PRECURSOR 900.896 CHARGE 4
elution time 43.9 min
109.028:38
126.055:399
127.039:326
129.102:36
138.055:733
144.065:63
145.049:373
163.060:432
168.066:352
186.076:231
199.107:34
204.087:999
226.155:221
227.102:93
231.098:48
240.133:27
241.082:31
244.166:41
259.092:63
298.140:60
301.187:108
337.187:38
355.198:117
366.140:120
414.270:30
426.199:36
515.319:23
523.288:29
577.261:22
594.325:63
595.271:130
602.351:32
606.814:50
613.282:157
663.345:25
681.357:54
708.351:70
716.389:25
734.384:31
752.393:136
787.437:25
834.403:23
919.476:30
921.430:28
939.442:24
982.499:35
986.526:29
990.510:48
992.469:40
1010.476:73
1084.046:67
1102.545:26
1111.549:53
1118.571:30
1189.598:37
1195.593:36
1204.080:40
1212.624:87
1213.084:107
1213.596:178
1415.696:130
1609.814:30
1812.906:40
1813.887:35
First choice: EEPKEPAASAPEAQAN[+1378.4757]STLGPK (0.90)
PTMs: an N-glycan of composition HexNAc2Hex6 on N16
Calculated mass: 3599.5619 Da
Cleavages seen: 12 of 21
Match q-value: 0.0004
Protein match: Protein disulfide-isomerase A2 (Pdia2, D3Z6P0)
Organism: Mus musculus
Measured neutral mass: 3599.555 Da
Residues the ladder does not order: P3-E5, P6-S9, P11-E12, A13-Q14, P21-K22
Ion assignments:
129.102,y1-H2O
138.055,HexNAc fragment
144.065,HexNAc fragment
168.066,HexNAc-2H2O
186.076,HexNAc-H2O
199.107,internal EP-CO
204.087,HexNAc
226.155,y2-H2O
227.102,internal EP
231.098,a2
240.133,internal PAA
241.082,b2-H2O
244.166,y2
259.092,b2
298.140,b5-H2O++
301.187,y3
337.187,internal EPK-H2O
355.198,internal EPK
366.140,HexHexNAc
414.270,y4
426.199,internal PEAQ
515.319,y5
523.288,internal PKEPA
594.325,internal PKEPAA
595.271,b5-H2O
602.351,y6
606.814,y12++
613.282,b5
716.389,y7
787.437,y8
834.403,b8-H2O
921.430,b9-H2O
939.442,b9
982.499,y20++
986.526,y10
992.469,b10-H2O
1010.476,b10
1111.549,Y0++
1195.593,y12-NH3
1212.624,y12
1213.084,Y1++
1609.814,y17

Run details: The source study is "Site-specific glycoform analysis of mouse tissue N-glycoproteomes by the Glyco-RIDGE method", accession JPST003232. Sample from Mus musculus. The study maps site-specific N-glycoforms across six mouse tissues (kidney, liver, pancreas, spleen, stomach, testis) to compare glycan heterogeneity between tissues. It uses an MS1-based glycopeptide detection method (Glyco-RIDGE). Glycopeptides were desialylated and some were fractionated on reversed-phase (ODS) before LC-MS. The sample: material: pancreas. The digestion used trypsin. Instrument used: LTQ Orbitrap Velos.